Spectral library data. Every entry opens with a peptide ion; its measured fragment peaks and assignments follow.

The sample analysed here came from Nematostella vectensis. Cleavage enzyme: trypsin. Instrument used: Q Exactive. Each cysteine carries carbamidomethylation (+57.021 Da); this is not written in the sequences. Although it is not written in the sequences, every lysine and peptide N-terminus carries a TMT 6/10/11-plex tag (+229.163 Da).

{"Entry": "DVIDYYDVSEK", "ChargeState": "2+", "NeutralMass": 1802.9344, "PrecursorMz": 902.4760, "data": [[100.103, 3], [110.071, 4], [136.075, 8, "immonium Y"], [138.054, 4], [140.046, 13], [158.136, 5], [168.065, 3], [175.118, 4], [176.159, 14], [188.159, 11], [204.086, 2], [219.146, 2], [230.169, 100, "intact tag"], [247.196, 2], [248.180, 6], [266.078, 2], [273.211, 11], [307.104, 3], [313.242, 2], [325.115, 2], [342.165, 5], [345.196, 71, "b1"], [376.274, 55, "y1"], [416.269, 26, "a2"], [442.160, 3, "internal DYY"], [444.264, 51, "b2"], [489.359, 5], [505.317, 15, "y2"], [529.354, 7, "a3"], [534.291, 3], [557.188, 2, "internal DYYD"], [557.347, 20, "b3"], [574.375, 3], [592.348, 30, "y3"], [600.391, 3], [618.416, 3], [672.374, 72, "b4"], [689.456, 4], [691.416, 35, "y4"], [802.539, 5], [806.443, 16, "y5"], [835.437, 15, "b5"], [893.968, 15], [969.505, 11, "y6"], [975.444, 3], [998.499, 5, "b6"], [1113.526, 24, "b7"], [1132.569, 15, "y7"], [1212.597, 5, "b8"], [1213.598, 10], [1247.594, 8, "y8"], [1248.597, 17], [1282.621, 2], [1299.624, 2, "b9"], [1360.680, 4, "y9"], [1361.681, 12], [1411.654, 2], [1429.670, 6], [1447.672, 2], [1460.751, 7], [1575.779, 6], [1628.791, 3], [1629.799, 6], [1646.812, 24]]}
ID confidence: very high

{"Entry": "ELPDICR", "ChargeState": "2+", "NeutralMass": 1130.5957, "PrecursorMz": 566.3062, "data": [[102.055, 2, "immonium E"], [110.071, 28], [112.051, 4], [112.087, 10, "immonium R-NH3"], [115.087, 4], [116.016, 2], [116.071, 6], [133.043, 21, "immonium C(cam)"], [158.092, 12, "y1-NH3"], [162.102, 3], [166.061, 6], [175.119, 56, "y1"], [176.159, 6], [188.159, 6], [193.108, 3], [203.059, 5], [207.124, 6], [212.102, 3], [213.086, 7, "internal PD"], [227.113, 3], [230.170, 25, "intact tag"], [235.118, 14], [269.106, 2], [274.121, 4, "internal IC"], [300.111, 2], [318.122, 22, "y2-NH3"], [326.170, 6, "internal LPD"], [331.217, 15, "a1"], [335.149, 5, "y2"], [357.224, 7], [359.212, 49, "b1"], [431.206, 5, "y3-NH3"], [444.301, 10, "a2"], [447.230, 4], [448.233, 80, "y3"], [472.296, 36, "b2"], [486.201, 2, "internal PDIC"], [496.271, 3], [520.799, 8], [546.234, 3, "y4-NH3"], [546.298, 4], [563.259, 3, "y4"], [569.349, 3, "b3"], [612.390, 4], [643.284, 7, "y5-NH3"], [660.312, 21, "y5"], [668.355, 4], [684.375, 100, "b4"], [693.366, 7], [756.369, 3, "y6-NH3"], [769.464, 4, "a5"], [773.395, 22, "y6"], [797.459, 14, "b5"], [824.407, 7], [883.461, 2], [902.437, 6], [929.494, 2], [930.502, 2], [956.449, 7], [958.495, 3], [973.475, 20], [974.472, 70], [1059.542, 3], [1087.537, 3]]}
ID confidence: very high

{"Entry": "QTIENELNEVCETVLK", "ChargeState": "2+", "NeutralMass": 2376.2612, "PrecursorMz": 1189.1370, "data": [[100.103, 3], [140.046, 3], [158.136, 4], [176.159, 23], [188.159, 10], [226.082, 3, "internal EN-H2O"], [230.169, 100, "intact tag"], [244.092, 8, "internal EN"], [290.079, 6, "internal CE"], [330.232, 24, "a1"], [357.175, 4, "internal IEN"], [358.227, 58, "b1"], [373.115, 8, "internal CET-H2O"], [376.274, 94, "y1"], [391.127, 5, "internal CET"], [415.249, 10], [431.280, 9, "a2"], [441.264, 5, "b2-H2O"], [459.275, 52, "b2"], [472.183, 4], [489.358, 54, "y2"], [528.332, 7], [544.364, 12, "a3"], [554.347, 8, "b3-H2O"], [572.358, 32, "b3"], [588.426, 21, "y3"], [673.406, 8, "a4"], [689.473, 23, "y4"], [701.400, 43, "b4"], [815.443, 20, "b5"], [818.515, 10, "y5"], [916.490, 13, "a6"], [944.485, 44, "b6"], [978.545, 28, "y6"], [1057.568, 25, "b7"], [1077.614, 14, "y7"], [1111.067, 3], [1206.655, 7, "y8"], [1272.656, 4, "a9"], [1283.631, 4, "b9-NH3"], [1300.654, 31, "b9"], [1320.698, 11, "y9"], [1382.696, 3, "b10-NH3"], [1399.722, 12, "b10"], [1433.782, 7, "y10"], [1560.755, 4], [1562.823, 3, "y11"], [1676.856, 4, "y12"], [1677.870, 9], [1772.831, 5], [1788.901, 3], [1789.861, 3], [1790.839, 5], [1805.917, 3, "y13"], [1806.910, 12], [1871.907, 4], [1919.987, 4], [2002.998, 9, "y15-NH3"], [2021.043, 7], [2203.123, 6], [2220.142, 12], [2334.227, 6], [2342.220, 15], [2360.251, 31]]}
ID confidence: very high

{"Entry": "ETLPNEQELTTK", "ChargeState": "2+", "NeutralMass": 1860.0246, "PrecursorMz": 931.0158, "data": [[136.075, 7], [140.047, 49], [158.136, 7], [164.047, 7], [168.065, 13], [175.119, 10], [176.159, 15], [188.159, 10], [212.102, 7, "internal PN"], [230.169, 100, "intact tag"], [266.078, 11], [284.089, 7], [289.094, 6], [301.244, 7], [307.104, 14], [322.186, 5], [325.115, 13], [329.236, 5], [331.217, 18, "a1"], [341.144, 6, "internal PNE"], [345.196, 9], [359.212, 35, "b1"], [376.274, 58, "y1"], [400.275, 6], [416.233, 8], [432.265, 11, "a2"], [460.259, 64, "b2"], [477.320, 18, "y2"], [489.265, 6], [501.322, 6], [529.317, 11], [531.296, 7], [545.347, 22, "a3"], [555.330, 8, "b3-H2O"], [573.343, 47, "b3"], [578.369, 17, "y3"], [590.185, 6], [602.333, 5], [617.327, 5], [620.395, 8], [691.454, 15, "y4"], [766.395, 6], [820.498, 9, "y5"], [825.396, 7], [831.490, 6], [833.392, 6], [834.398, 13], [873.931, 6], [909.505, 9], [948.547, 7, "y6"], [1042.548, 6], [1077.600, 6, "y7"], [1170.574, 5, "b8"], [1192.641, 6], [1245.601, 7], [1288.688, 22, "y9"], [1468.737, 5, "b11-NH3"], [1503.816, 9], [1632.853, 5], [1686.871, 9], [1703.909, 15], [1704.910, 34], [1705.884, 6], [1844.021, 17]]}
ID confidence: very high

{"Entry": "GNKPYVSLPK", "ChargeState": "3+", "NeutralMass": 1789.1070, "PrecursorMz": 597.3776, "data": [[102.055, 8], [110.071, 26], [120.081, 12], [136.075, 10, "immonium Y"], [158.136, 9], [175.118, 23], [176.159, 9], [230.169, 87, "intact tag"], [237.167, 8, "y2++"], [248.180, 6], [287.190, 7, "b1"], [298.176, 8, "internal SLP"], [315.201, 9], [316.198, 22], [322.690, 8], [365.752, 21], [372.711, 7], [376.274, 45, "y1"], [379.749, 18, "b3++"], [401.233, 8, "b2"], [428.275, 7, "b4++"], [433.295, 6], [443.253, 7], [465.275, 7], [466.245, 22], [473.294, 8], [473.327, 100, "y2"], [475.342, 24], [489.359, 5], [536.283, 21], [545.342, 27], [580.863, 10], [586.413, 9, "y3"], [588.426, 8], [588.857, 9], [593.851, 12, "b7-H2O++"], [600.805, 8], [601.361, 12], [645.402, 10], [659.398, 26, "b8++"], [673.442, 22, "y4"], [705.801, 6], [717.469, 7], [756.386, 7], [772.413, 8], [772.507, 7, "y5"], [780.975, 14], [816.503, 36], [990.610, 30, "a5"], [1018.606, 38, "b5"], [1032.622, 14, "y7"], [1072.551, 10], [1072.564, 50], [1113.438, 6], [1117.674, 45, "b6"], [1144.648, 6], [1160.664, 10], [1184.574, 6], [1201.603, 29], [1204.704, 60, "b7"], [1317.780, 7, "b8"], [1421.560, 6], [1475.847, 12], [1632.988, 94]]}
ID confidence: very high